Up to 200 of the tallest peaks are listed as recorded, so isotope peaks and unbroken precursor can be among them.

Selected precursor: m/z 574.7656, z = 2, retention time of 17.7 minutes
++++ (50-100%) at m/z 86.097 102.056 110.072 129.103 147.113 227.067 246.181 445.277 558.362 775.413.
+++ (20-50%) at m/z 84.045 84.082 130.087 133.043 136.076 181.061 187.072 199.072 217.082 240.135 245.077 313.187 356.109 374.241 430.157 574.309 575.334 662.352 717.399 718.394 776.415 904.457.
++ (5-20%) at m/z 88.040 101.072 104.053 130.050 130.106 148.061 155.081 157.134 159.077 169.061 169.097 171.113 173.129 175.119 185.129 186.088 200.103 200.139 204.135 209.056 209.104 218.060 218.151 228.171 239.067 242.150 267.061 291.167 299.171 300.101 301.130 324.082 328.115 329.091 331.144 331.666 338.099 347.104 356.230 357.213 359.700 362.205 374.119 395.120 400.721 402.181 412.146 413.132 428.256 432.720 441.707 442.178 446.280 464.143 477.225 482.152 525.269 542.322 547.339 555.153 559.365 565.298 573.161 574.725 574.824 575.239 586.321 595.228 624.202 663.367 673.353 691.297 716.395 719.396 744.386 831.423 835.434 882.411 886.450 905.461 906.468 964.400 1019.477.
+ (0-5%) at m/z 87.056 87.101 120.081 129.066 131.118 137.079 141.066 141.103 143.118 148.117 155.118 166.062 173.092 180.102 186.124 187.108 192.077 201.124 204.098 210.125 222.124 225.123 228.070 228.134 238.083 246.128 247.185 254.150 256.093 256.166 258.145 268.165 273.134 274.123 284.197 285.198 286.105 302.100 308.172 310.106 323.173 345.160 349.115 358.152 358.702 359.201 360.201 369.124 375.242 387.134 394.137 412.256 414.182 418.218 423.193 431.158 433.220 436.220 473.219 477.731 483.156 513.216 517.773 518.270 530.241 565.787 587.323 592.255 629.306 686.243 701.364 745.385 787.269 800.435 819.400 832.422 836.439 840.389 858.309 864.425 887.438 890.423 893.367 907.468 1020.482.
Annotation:
84.045: immonium E-H2O
84.082: immonium K-NH3
86.097: immonium L/I
87.101: immonium L/I isotope
88.040: immonium D
101.072: immonium Q
102.056: a1
129.103: y1-H2O
130.087: y1-NH3
130.106: y1-H2O isotope
133.043: immonium C(cam)
147.113: y1
148.117: y1 isotope
157.134: IA-CO internal
159.077: EG-CO internal
169.061: EG-H2O internal
185.129: IA internal
187.072: EG internal
200.103: AQ internal
200.139: QV-CO internal
217.082: a2
218.060: GC[Carbamidomethyl] internal
227.067: b2-H2O
228.070: b2-H2O isotope
228.134: QV internal
228.171: y2-H2O
245.077: b2
246.128: C[Carbamidomethyl]I-CO internal
246.181: y2
247.185: y2 isotope
274.123: C[Carbamidomethyl]I internal
299.171: AQV internal
302.100: DEG internal
329.091: EGC[Carbamidomethyl]-H2O internal
331.144: GC[Carbamidomethyl]I internal
345.160: C[Carbamidomethyl]IA internal
347.104: EGC[Carbamidomethyl] internal
356.109: b3-H2O
356.230: y3-H2O
357.213: y3-NH3
359.700: y6 2+
360.201: y6 2+ isotope
374.119: b3
374.241: y3
375.242: y3 isotope
402.181: GC[Carbamidomethyl]IA internal
412.256: IAQV internal
413.132: b4-H2O
428.256: y4-NH3
445.277: y4
446.280: y4 isotope
473.219: C[Carbamidomethyl]IAQ internal
558.362: y5
559.365: y5 isotope
573.161: b5-H2O
686.243: b6-H2O
701.364: y6-NH3
718.394: y6
719.396: y6 isotope
775.413: y7
776.415: y7 isotope
886.450: y8-H2O
887.438: y8-NH3
904.457: y8
905.461: y8 isotope
1019.477: y9
1020.482: y9 isotope
Ranking:
1) EDEGC[Carbamidomethyl]IAQVK (confidence 99%)
Calculated mass: 1147.5179 Da; Mass error: -1.1 ppm; Matched intensity: 58%; Cleavages seen: 9 of 9; Measured neutral mass: 1147.517 Da
Likely co-fragmented peptide: IQAPATYQQK, 2+, precursor 574.31. Ions: b2 242.150, b3 313.187, b7 745.385, y7 835.434, y8 906.468

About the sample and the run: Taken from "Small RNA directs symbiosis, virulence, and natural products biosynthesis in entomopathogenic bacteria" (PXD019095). The sample derives from Photorhabdus laumondii. The peptides come from proteins digested with trypsin. The data come from Q Exactive.